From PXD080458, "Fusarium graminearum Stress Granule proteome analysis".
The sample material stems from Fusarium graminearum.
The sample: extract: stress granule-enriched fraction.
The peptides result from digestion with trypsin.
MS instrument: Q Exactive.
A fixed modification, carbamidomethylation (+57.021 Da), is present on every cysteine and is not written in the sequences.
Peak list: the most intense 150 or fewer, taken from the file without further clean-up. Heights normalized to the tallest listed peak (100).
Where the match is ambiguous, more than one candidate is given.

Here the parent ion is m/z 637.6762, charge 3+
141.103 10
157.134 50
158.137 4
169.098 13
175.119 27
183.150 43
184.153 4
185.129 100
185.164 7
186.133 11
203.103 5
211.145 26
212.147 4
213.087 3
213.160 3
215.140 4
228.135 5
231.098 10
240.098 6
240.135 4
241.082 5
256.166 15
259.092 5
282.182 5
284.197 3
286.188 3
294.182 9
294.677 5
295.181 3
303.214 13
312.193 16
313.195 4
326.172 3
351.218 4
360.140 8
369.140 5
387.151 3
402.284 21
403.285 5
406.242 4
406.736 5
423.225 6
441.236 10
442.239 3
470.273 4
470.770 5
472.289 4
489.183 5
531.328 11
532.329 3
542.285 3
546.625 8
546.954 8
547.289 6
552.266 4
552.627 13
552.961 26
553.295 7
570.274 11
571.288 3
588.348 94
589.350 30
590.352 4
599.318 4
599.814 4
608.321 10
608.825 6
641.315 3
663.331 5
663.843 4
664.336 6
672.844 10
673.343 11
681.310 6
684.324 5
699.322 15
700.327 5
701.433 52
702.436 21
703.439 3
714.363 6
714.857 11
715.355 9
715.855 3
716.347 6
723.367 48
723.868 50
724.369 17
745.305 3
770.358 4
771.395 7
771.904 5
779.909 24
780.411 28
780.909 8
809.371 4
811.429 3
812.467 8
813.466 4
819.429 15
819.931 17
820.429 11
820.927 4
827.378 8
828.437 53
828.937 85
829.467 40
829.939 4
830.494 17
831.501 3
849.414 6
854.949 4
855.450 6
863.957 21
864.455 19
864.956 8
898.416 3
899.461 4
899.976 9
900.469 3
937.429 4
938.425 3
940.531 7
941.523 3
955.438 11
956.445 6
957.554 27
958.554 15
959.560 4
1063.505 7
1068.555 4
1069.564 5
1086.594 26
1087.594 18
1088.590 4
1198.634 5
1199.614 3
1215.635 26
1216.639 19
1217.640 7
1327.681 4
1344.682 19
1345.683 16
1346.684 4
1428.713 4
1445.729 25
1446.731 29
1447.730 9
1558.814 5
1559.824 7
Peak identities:
175.119 y1 +R
303.214 y2 +K
402.284 y3 +V
531.328 y4 +E
588.348 y5 +G
294.677 y5^2+
701.433 y6 +L
351.218 y6^2+
957.554 y8 +QQ
1086.594 y9 +E
1215.635 y10 +E
608.321 y10^2+
1344.682 y11 +E
672.844 y11^2+
1445.729 y12 +T
723.367 y12^2+
1558.814 y13 +L
779.909 y13^2+
828.437 y14^2+ +P
552.627 y14^3+
863.957 y15^2+ +A
185.129 b2 +LA
256.166 b3 +A
286.188 y2-NH3
812.467 y7-NH3
406.242 y7-H2O^2+
406.736 y7-NH3^2+
940.531 y8-NH3
470.273 y8-H2O^2+
470.770 y8-NH3^2+
1069.564 y9-NH3
599.318 y10-H2O^2+
663.843 y11-H2O^2+
664.336 y11-NH3^2+
1428.713 y12-NH3
714.363 y12-H2O^2+
714.857 y12-NH3^2+
771.395 y13-NH3^2+
819.429 y14-H2O^2+
819.931 y14-NH3^2+
854.949 y15-H2O^2+
157.134 a2
141.103 internal AP-CO
169.098 internal AP
183.150 internal PL-CO
203.103 internal TE-CO
211.145 internal PL
213.087 internal TE-H2O
215.140 internal LT
231.098 internal TE
240.135 internal AAP
241.082 internal EE-H2O
259.092 internal EE
282.182 internal APL
294.182 internal PLT-H2O
312.193 internal PLT
360.140 internal TEE
369.140 internal EEQ-H2O
387.151 internal EEQ
441.236 internal PLTE
489.183 internal TEEE
570.274 internal PLTEE
699.322 internal PLTEEE
158.137 a2 13C
184.153 internal PL-CO 13C
186.133 b2 13C
212.147 internal PL 13C
295.181 y5^2+ 13C
313.195 internal PLT 13C
403.285 y3 13C
442.239 internal PLTE 13C
532.329 y4 13C
589.350 y5 13C
590.352 y5 13C2
599.814 y10-H2O^2+ 13C
608.825 y10^2+ 13C
673.343 y11^2+ 13C
700.327 internal PLTEEE 13C
702.436 y6 13C
703.439 y6 13C2
715.355 y12-NH3^2+ 13C
715.855 y12-NH3^2+ 13C2
723.868 y12^2+ 13C
724.369 y12^2+ 13C2
780.411 y13^2+ 13C
780.909 y13^2+ 13C2
813.466 y7-NH3 13C
820.429 y14-NH3^2+ 13C
820.927 y14-NH3^2+ 13C2
828.937 y14^2+ 13C
855.450 y15-H2O^2+ 13C
864.455 y15^2+ 13C
864.956 y15^2+ 13C2
958.554 y8 13C
959.560 y8 13C2
1087.594 y9 13C
1088.590 y9 13C2
1216.639 y10 13C
1217.640 y10 13C2
1345.683 y11 13C
1346.684 y11 13C2
1446.731 y12 13C
1447.730 y12 13C2
1559.824 y13 13C
Candidate: LAAPLTEEEQQLGEVKR
Estimated confidence: confident, 99%
Mods: none
Molecular formula: C82H139N23O29
Calculated mass: 1910.0109 Da
Mass error: -2.2 ppm
Explained intensity: 84%
Cleavages seen: 14 of 16